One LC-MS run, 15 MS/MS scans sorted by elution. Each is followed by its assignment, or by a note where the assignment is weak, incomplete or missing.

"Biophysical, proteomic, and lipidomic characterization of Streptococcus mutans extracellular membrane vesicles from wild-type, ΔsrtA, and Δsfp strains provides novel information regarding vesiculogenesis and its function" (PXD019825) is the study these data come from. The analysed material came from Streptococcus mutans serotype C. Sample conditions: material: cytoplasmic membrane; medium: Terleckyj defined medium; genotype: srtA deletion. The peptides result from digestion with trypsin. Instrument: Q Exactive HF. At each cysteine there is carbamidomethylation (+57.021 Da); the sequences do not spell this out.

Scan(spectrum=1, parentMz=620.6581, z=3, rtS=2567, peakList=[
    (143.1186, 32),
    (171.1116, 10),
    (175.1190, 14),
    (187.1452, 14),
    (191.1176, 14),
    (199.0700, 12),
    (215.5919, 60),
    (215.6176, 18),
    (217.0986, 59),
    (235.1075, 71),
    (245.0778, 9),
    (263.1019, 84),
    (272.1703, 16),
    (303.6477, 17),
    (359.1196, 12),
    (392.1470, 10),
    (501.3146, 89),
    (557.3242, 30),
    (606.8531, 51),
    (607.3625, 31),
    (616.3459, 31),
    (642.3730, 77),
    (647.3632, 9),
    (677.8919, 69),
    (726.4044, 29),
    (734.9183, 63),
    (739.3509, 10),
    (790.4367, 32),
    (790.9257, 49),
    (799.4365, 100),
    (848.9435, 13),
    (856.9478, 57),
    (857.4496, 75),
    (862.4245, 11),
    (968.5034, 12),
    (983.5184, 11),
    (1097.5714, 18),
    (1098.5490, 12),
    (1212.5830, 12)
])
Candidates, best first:
1. FDENAAVIIRDDKTPR [99%]
Cleavages seen: 11 of 15
Protein's organism: Streptococcus mutans
Annotation: 799.4365 is y_14++ | 501.3146 is y_4 | 263.1019 is b_2 | 642.3730 is y_11++ | 857.4496 is y_15++ M+1 | 235.1075 is a_2 | 677.8919 is y_12++ | 734.9183 is y_13++ | 856.9478 is y_15++ | 606.8531 is y_10++ | 790.9257 is y_14-NH3++ | 790.4367 is y_14-H2O++ | 143.1186 is internal AV-CO | 616.3459 is y_5 | 557.3242 is y_9++ | 726.4044 is y_13-NH3++ | 272.1703 is y_2 | 175.1190 is y_1 | 359.1196 is internal DEN | 983.5184 is y_8-NH3 | 392.1470 is b_3 | 171.1116 is internal AV | 245.0778 is internal DE

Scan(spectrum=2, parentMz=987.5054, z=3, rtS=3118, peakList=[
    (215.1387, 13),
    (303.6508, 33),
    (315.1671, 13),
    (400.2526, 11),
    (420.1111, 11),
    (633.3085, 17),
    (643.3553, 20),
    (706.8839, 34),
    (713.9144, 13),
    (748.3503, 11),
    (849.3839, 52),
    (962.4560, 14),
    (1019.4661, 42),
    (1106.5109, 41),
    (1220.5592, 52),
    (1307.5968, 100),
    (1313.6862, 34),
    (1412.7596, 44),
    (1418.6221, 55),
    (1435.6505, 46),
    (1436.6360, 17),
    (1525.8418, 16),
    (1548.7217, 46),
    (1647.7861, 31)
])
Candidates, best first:
1. AKDLGTQKEQTIVIQSNSGLTDEEIDK [90%]
Cleavages seen: 12 of 26
Protein's organism: Streptococcus mutans
Annotation: 1307.5968 is y_12 | 1418.6221 is y_13-NH3 | 849.3839 is y_7 | 1220.5592 is y_11 | 1435.6505 is y_13 | 1548.7217 is y_14 | 1412.7596 is b_13 | 1019.4661 is y_9 | 1106.5109 is y_10 | 706.8839 is b_13++ | 1313.6862 is b_12 | 1647.7861 is y_15 | 633.3085 is y_5 | 1525.8418 is b_14 | 962.4560 is y_8 | 215.1387 is internal TI | 315.1671 is b_3 | 748.3503 is y_6

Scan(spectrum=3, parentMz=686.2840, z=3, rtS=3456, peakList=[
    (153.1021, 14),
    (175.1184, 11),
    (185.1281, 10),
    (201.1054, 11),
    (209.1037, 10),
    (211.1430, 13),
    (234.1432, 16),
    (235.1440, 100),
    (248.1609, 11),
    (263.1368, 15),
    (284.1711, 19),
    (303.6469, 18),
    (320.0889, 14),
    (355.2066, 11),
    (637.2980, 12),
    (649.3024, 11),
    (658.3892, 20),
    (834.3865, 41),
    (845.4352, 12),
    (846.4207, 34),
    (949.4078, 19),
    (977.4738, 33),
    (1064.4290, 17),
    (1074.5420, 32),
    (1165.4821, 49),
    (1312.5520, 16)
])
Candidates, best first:
1. VYYGDM(ox)FTDDGQYMAHK [99%]
Cleavages seen: 9 of 16
Annotation: 235.1440 is a_2 | 1165.4821 is y_10 | 834.3865 is y_7 | 284.1711 is y_2 | 949.4078 is y_8 | 1064.4290 is y_9 | 1312.5520 is y_11 | 263.1368 is b_2 | 320.0889 is internal GDM(ox) | 355.2066 is y_3 | 649.3024 is y_5 | 209.1037 is internal AH

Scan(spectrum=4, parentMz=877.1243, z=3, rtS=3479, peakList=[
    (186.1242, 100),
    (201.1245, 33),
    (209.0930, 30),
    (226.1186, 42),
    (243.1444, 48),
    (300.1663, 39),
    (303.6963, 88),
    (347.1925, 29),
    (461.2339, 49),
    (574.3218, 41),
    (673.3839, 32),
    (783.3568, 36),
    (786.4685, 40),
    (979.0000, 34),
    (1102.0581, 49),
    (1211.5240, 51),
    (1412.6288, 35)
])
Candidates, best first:
1. GKNKPTFTPHTDTGDFVIVINAEK [90%]
Cleavages seen: 7 of 23
Protein's organism: Streptococcus mutans
Annotation: 186.1242 is b_2 | 461.2339 is y_4 | 243.1444 is internal KN | 574.3218 is y_5 | 786.4685 is y_7 | 300.1663 is b_3 | 979.0000 is b_18++ | 673.3839 is y_6 | 347.1925 is y_3

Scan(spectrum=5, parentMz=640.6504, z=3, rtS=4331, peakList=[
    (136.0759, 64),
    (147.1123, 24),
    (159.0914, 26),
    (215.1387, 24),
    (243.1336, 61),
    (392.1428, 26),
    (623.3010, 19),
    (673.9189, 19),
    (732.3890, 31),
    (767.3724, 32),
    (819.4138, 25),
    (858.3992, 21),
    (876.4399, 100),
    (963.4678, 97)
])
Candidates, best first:
1. WGDGTVLEVSGSGSAQELK [90%]
Cleavages seen: 6 of 18
Protein's organism: Streptococcus mutans
Annotation: 876.4399 is y_9 | 963.4678 is y_10 | 243.1336 is internal LE | 732.3890 is y_7 | 159.0914 is W immonium | 819.4138 is y_8 | 215.1387 is internal LE-CO | 147.1123 is y_1 | 858.3992 is b_8

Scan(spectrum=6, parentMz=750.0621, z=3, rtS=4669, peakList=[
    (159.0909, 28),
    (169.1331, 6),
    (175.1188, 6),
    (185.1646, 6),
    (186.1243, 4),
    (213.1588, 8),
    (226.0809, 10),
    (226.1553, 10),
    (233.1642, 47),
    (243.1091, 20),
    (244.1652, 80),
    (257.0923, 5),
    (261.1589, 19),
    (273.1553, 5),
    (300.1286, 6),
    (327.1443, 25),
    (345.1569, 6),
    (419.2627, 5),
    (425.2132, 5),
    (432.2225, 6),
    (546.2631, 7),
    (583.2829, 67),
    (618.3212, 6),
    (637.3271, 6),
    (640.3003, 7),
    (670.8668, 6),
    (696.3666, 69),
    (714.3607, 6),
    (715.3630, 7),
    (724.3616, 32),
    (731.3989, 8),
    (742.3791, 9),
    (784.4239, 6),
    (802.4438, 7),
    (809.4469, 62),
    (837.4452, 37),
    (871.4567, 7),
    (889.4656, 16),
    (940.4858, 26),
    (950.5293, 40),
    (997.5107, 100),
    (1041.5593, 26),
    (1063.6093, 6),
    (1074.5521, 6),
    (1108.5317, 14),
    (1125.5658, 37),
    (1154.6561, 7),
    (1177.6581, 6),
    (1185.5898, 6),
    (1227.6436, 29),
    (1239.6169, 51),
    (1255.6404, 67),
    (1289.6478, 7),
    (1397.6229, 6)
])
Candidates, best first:
1. FGINNPVSNQNIILSSMSGKK [90%]
Cleavages seen: 10 of 20
Protein's organism: Streptococcus mutans
Annotation: 950.5293 is y_9 | 837.4452 is y_8 | 724.3616 is y_7 | 742.3791 is b_7 | 546.2631 is b_5 | 637.3271 is y_6 | 1063.6093 is y_10 | 1177.6581 is y_11 | 432.2225 is b_4 | 419.2627 is y_4
Apparently also in the isolation window: LFNQGMILGTSYR (2+), giving 175.1188 is y_1 | 261.1589 is b_2 | 425.2132 is y_3 | 583.2829 is y_5 | 696.3666 is y_6 | 809.4469 is y_7 | 940.4858 is y_8 | 997.5107 is y_9 | 1125.5658 is y_10

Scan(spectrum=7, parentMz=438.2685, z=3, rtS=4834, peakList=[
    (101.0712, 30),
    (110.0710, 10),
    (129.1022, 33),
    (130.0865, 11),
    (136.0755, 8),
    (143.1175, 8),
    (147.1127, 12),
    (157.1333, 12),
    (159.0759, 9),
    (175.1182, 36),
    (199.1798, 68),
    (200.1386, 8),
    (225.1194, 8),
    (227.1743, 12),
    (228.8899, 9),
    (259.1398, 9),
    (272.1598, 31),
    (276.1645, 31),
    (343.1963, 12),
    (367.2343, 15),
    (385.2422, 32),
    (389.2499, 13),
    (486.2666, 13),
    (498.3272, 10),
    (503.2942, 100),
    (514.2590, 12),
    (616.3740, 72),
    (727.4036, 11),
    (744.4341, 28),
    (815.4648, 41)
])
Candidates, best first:
1. IISALAQLNLTR [99%]
Cleavages seen: 9 of 11
Protein's organism: Streptococcus mutans
Annotation: 503.2942 is y_4 | 616.3740 is y_5 | 199.1798 is a_2 | 815.4648 is y_7 | 175.1182 is y_1 | 385.2422 is b_4 | 272.1598 is internal ISA | 276.1645 is y_2 | 101.0712 is Q immonium | 744.4341 is y_6 | 367.2343 is b_4-H2O | 389.2499 is y_3 | 486.2666 is y_4-NH3 | 343.1963 is internal SALA | 227.1743 is b_2 | 727.4036 is y_6-NH3 | 498.3272 is b_5 | 259.1398 is y_2-NH3 | 159.0759 is internal SA

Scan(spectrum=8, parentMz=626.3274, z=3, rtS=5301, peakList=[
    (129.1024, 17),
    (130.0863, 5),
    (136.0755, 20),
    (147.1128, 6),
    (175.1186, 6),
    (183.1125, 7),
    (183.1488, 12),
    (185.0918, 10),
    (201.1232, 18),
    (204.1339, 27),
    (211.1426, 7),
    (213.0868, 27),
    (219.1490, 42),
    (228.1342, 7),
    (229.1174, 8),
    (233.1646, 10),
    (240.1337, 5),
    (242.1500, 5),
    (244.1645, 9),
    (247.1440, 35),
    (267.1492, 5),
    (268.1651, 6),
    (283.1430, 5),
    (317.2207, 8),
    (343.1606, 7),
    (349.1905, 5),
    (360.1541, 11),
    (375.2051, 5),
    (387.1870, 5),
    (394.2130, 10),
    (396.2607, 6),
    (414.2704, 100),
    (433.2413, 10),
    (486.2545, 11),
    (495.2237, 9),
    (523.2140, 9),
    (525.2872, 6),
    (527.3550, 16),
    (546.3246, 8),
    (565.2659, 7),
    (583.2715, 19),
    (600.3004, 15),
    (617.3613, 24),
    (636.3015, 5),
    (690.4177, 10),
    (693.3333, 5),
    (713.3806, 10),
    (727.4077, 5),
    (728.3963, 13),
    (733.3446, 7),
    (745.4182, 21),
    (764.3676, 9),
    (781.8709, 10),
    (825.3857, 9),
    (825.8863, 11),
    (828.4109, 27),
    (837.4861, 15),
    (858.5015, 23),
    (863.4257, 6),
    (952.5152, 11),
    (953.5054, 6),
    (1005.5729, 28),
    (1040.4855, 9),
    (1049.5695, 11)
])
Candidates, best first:
1. KEEVNLDPDFYIPLGK [99%]
Cleavages seen: 13 of 15
Protein's organism: Streptococcus mutans
Annotation: 414.2704 is y_4 | 828.4109 is b_7 | 204.1339 is y_2 | 213.0868 is internal DP | 136.0755 is Y immonium | 583.2715 is b_5-NH3 | 201.1232 is internal EV-CO | 129.1024 is y_1-H2O | 527.3550 is y_5 | 600.3004 is b_5 | 837.4861 is y_7 | 183.1488 is internal IP-CO | 1049.5695 is y_9 | 360.1541 is internal PDF | 486.2545 is b_4 | 952.5152 is y_8 | 713.3806 is b_6 | 185.0918 is b_3-H2O++ | 690.4177 is y_6 | 1040.4855 is b_9 | 229.1174 is internal EV | 317.2207 is y_3 | 211.1426 is internal IP | 228.1342 is internal NL | 343.1606 is internal EVN | 147.1128 is y_1 | 525.2872 is y_9++ | 268.1651 is internal PLG | 396.2607 is y_4-H2O | 636.3015 is internal PDFYI | 387.1870 is b_3 | 130.0863 is y_1-NH3 | 240.1337 is b_2-H2O

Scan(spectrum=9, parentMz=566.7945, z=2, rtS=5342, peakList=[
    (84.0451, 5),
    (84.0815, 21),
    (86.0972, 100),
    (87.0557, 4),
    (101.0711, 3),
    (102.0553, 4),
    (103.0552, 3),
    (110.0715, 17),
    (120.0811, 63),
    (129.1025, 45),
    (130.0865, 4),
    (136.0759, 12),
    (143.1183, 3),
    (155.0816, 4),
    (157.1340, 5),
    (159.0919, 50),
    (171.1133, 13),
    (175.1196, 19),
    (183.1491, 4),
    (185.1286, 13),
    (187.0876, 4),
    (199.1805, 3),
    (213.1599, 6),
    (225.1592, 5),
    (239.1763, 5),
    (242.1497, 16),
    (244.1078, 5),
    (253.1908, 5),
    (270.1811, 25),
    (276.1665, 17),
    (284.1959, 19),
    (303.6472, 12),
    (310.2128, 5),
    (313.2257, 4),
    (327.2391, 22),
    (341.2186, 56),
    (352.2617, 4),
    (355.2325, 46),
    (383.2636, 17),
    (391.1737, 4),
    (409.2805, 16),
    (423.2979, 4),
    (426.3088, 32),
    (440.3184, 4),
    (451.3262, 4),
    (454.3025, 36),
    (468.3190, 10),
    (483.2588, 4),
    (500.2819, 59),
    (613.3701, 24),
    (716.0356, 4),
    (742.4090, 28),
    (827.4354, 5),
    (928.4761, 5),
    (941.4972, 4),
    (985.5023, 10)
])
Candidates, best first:
1. FGWEIPLDR [99%]
Cleavages seen: 6 of 8
Protein's organism: Streptococcus mutans
Annotation: 86.0972 is L/I immonium | 120.0811 is F immonium | 500.2819 is y_4 | 159.0919 is W immonium | 742.4090 is y_6 | 613.3701 is y_5 | 175.1196 is y_1 | 985.5023 is y_8 | 84.0451 is E-H2O immonium | 244.1078 is internal GW | 928.4761 is y_7 | 102.0553 is E immonium | 483.2588 is y_4-NH3 | 391.1737 is b_3 | 187.0876 is b_2-H2O

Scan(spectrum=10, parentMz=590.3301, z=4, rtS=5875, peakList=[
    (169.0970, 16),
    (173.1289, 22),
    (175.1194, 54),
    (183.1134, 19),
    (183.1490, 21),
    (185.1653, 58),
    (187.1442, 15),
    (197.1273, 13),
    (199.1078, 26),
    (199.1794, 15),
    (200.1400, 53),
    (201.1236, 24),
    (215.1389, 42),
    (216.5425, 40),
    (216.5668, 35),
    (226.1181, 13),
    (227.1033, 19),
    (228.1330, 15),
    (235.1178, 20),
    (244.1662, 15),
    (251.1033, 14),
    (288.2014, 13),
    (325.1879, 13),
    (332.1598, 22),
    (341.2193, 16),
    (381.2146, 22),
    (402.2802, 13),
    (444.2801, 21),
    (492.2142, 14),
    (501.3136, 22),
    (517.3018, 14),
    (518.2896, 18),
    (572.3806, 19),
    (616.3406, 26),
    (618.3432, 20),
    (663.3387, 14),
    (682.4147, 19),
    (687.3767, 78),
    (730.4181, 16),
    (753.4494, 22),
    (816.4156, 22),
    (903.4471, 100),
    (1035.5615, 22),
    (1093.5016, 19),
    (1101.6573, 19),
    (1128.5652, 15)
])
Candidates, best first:
1. NLLVELGLEEM(ox)PAYVVKPSIK [90%]
Cleavages seen: 6 of 20
Protein's organism: Streptococcus mutans
Annotation: 200.1400 is a_2 | 616.3406 is y_11-NH3++ | 444.2801 is y_4 | 572.3806 is y_5 | 1101.6573 is y_10 | 682.4147 is b_6 | 341.2193 is b_3 | 228.1330 is b_2
Apparently also in the isolation window: KTPLLEALSEADNVLR (3+), giving 175.1194 is y_1 | 288.2014 is y_2 | 501.3136 is y_4 | 687.3767 is y_6 | 753.4494 is b_7 | 816.4156 is y_7 | 903.4471 is y_8

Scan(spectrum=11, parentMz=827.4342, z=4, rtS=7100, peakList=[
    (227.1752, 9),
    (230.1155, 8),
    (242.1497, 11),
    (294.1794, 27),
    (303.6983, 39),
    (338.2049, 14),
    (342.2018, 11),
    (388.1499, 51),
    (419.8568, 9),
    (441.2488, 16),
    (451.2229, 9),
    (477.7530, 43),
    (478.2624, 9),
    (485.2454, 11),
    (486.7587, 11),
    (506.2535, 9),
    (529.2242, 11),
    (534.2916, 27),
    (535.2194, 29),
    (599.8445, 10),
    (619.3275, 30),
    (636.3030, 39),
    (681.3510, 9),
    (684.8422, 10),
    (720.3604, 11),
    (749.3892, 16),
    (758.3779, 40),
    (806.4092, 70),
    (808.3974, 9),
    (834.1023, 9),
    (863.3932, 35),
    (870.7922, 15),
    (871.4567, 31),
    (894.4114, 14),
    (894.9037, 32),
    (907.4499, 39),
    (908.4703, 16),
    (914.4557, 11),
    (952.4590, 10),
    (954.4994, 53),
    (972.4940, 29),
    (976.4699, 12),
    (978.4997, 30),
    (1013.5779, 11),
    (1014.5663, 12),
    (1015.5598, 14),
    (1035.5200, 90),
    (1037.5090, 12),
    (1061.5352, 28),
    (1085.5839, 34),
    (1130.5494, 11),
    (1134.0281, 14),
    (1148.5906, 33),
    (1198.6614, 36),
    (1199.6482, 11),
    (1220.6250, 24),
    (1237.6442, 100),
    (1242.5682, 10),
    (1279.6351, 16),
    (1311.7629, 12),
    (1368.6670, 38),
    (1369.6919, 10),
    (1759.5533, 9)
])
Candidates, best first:
1. ARGASVTDITILIVAADDGVMPQTIEAINHSK [90%]
Cleavages seen: 9 of 31
Protein's organism: Streptococcus mutans
Annotation: 1237.6442 is y_11 | 954.4994 is b_10-H2O | 477.7530 is b_10-H2O++ | 758.3779 is b_8 | 1368.6670 is y_12 | 1198.6614 is b_12 | 1085.5839 is b_11 | 871.4567 is b_9 | 619.3275 is y_11++ | 972.4940 is b_10 | 534.2916 is b_11-H2O++ | 1220.6250 is y_11-NH3 | 1311.7629 is b_13 | 486.7587 is b_10++ | 485.2454 is y_4 | 599.8445 is b_12++ | 684.8422 is y_12++
Apparently also in the isolation window: QIIEFGNPKPLLATEIPEREHVDLIMLGATGLNAFER (5+), giving 242.1497 is b_2 | 451.2229 is y_3 | 636.3030 is y_5 | 749.3892 is y_6 | 806.4092 is y_7 | 978.4997 is y_9 | 1035.5200 is y_10 | 1148.5906 is y_11 | 1279.6351 is y_12

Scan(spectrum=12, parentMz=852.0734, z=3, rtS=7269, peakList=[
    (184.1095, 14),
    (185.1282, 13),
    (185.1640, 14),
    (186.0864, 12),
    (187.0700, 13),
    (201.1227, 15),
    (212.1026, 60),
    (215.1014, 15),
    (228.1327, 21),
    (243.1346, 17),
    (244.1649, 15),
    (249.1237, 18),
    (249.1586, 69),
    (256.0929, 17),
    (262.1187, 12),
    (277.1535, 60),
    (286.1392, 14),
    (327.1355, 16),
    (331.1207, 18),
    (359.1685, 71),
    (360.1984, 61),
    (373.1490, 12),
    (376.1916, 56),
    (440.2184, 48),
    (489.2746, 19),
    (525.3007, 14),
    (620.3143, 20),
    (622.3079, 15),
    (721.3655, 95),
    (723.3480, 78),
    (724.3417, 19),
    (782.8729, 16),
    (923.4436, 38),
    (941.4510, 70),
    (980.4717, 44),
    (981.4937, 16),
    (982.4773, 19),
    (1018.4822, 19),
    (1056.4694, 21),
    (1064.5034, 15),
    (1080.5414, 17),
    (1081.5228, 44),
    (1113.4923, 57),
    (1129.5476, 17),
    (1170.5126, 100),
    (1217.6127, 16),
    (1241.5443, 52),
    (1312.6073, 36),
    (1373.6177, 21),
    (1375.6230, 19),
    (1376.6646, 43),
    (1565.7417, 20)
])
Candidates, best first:
1. IYYLVTNDFLAAGGDGYTMLGGSR [90%]
Cleavages seen: 13 of 23
Protein's organism: Streptococcus mutans
Annotation: 1170.5126 is y_12 | 721.3655 is y_7 | 359.1685 is y_4-NH3 | 941.4510 is y_9 | 249.1586 is a_2 | 277.1535 is b_2 | 1113.4923 is y_11 | 376.1916 is y_4 | 1241.5443 is y_13 | 440.2184 is b_3 | 923.4436 is y_9-H2O | 228.1327 is internal LGG | 1056.4694 is y_10 | 620.3143 is y_6 | 982.4773 is b_8 | 489.2746 is y_5 | 331.1207 is internal TND | 1129.5476 is b_9 | 201.1227 is internal VT | 185.1282 is internal LA | 186.0864 is internal AGG
Apparently also in the isolation window: GEWFLFDHNGVAVTGTVTFNGQR (3+), giving 187.0700 is b_2 | 360.1984 is y_3 | 373.1490 is b_3 | 1080.5414 is y_10 | 1373.6177 is b_12

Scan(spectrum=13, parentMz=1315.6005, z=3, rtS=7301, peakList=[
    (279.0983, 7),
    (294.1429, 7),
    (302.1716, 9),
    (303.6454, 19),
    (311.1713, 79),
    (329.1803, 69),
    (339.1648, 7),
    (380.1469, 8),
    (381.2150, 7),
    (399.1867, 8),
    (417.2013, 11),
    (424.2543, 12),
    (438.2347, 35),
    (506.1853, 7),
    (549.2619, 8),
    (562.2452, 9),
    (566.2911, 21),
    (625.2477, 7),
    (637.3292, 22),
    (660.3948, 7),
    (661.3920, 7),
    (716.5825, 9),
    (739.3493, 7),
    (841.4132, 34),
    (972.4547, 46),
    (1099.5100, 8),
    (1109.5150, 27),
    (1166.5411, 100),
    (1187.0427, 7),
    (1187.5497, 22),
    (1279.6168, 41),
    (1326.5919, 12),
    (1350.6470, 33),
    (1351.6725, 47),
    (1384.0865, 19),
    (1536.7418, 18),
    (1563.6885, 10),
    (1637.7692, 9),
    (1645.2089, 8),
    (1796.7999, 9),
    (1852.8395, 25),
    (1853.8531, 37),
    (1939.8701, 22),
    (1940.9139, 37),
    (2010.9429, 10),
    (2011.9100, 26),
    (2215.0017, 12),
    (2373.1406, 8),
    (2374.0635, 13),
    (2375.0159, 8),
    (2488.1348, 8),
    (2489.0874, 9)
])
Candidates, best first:
1. IQSITDYSSAIDYDGTGFASGGTTWAIGHMGFAQGFSK [90%]
Cleavages seen: 17 of 37
Protein's organism: Streptococcus mutans
Annotation: 1166.5411 is y_11 | 311.1713 is b_3-H2O | 329.1803 is b_3 | 972.4547 is y_9 | 1279.6168 is y_12 | 438.2347 is y_4 | 841.4132 is y_8 | 1350.6470 is y_13 | 1109.5150 is y_10 | 637.3292 is y_6 | 566.2911 is y_5 | 1536.7418 is y_14 | 2215.0017 is y_22 | 424.2543 is b_4-H2O | 2010.9429 is y_20 | 302.1716 is internal SIT | 1637.7692 is y_15 | 2373.1406 is y_24 | 549.2619 is y_5-NH3 | 380.1469 is internal TDY | 1099.5100 is y_22-NH3++ | 2488.1348 is y_25 | 1187.0427 is y_24++ | 381.2150 is y_3 | 279.0983 is internal DY

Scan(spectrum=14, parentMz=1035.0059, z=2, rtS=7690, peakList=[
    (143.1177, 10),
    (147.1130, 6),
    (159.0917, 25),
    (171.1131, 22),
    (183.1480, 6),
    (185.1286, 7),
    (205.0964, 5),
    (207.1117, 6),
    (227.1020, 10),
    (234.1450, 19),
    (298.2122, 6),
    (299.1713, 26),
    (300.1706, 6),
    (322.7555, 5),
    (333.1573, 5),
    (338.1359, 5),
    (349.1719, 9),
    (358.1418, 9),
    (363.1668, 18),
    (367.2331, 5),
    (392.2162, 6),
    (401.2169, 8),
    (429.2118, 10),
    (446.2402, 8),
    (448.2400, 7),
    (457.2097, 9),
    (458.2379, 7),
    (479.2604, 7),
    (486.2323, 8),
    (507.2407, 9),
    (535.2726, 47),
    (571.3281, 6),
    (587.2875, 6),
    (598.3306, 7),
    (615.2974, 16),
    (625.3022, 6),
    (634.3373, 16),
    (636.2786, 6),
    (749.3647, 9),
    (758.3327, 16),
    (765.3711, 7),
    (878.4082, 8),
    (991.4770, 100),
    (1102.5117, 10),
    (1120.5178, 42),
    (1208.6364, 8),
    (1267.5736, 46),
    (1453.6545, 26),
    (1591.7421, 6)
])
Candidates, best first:
1. GLQFGLWFEPEMVSVDSK [99%]
Cleavages seen: 12 of 17
Protein's organism: Streptococcus mutans
Annotation: 991.4770 is y_9 | 535.2726 is y_5 | 1120.5178 is y_10 | 1453.6545 is y_12 | 299.1713 is b_3 | 159.0917 is W immonium | 171.1131 is b_2 | 234.1450 is y_2 | 634.3373 is y_6 | 1102.5117 is y_10-H2O | 429.2118 is b_4-NH3 | 227.1020 is internal EP | 143.1177 is a_2 | 457.2097 is internal PEMV | 349.1719 is y_3 | 358.1418 is internal PEM | 486.2323 is b_5-NH3 | 446.2402 is b_4 | 598.3306 is b_6-H2O | 448.2400 is y_4 | 300.1706 is internal LW | 147.1130 is y_1 | 333.1573 is internal QFG | 205.0964 is internal FG

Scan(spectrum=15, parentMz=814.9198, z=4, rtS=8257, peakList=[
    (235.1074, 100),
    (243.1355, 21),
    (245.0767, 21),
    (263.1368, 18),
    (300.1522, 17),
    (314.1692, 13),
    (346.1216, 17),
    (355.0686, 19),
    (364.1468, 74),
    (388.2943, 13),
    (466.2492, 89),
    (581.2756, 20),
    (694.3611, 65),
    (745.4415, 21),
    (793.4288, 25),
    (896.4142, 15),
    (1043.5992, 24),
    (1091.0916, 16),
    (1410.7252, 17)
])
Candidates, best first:
1. AYEIAATDEIIDNYFKDIQNLAVEEIKK [60%]
Annotation: 235.1074 is b_2 | 364.1468 is b_3 | 1043.5992 is y_9 | 745.4415 is y_6 | 300.1522 is internal AVE | 346.1216 is internal TDE | 388.2943 is y_3 | 314.1692 is internal EIA